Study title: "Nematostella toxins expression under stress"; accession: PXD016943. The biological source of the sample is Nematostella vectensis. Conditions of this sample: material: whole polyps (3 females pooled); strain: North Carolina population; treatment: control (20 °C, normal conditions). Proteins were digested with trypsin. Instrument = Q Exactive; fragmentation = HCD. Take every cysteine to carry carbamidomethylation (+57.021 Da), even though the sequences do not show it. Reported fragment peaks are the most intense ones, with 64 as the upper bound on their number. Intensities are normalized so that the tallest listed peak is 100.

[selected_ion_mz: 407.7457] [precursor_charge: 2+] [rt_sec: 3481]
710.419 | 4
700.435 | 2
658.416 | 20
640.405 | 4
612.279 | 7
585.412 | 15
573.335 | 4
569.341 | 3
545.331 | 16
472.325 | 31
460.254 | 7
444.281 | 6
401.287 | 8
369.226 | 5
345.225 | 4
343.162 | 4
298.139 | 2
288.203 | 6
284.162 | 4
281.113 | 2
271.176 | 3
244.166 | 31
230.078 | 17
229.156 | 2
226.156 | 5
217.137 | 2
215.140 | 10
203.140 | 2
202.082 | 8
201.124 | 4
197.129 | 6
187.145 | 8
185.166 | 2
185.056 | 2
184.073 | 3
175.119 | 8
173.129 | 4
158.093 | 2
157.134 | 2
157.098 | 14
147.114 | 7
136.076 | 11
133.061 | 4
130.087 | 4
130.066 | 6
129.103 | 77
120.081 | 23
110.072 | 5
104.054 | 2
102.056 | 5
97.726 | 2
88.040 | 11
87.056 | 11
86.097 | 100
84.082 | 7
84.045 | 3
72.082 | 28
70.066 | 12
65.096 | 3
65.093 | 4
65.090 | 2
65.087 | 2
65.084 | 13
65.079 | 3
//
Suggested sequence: NDIALIR [50%]; or NDLALIR [25%]; or NDIALLR [25%]
These differ only by I and L, which have the same mass.
Fragment matches for the first candidate:
86.097	imm L/I
87.056	a1
88.040	imm D
158.093	y1-NH3
175.119	y1
202.082	a2
230.078	b2
271.176	y2-NH3
288.203	y2
343.162	b3
401.287	y3
472.325	y4
585.412	y5
700.435	y6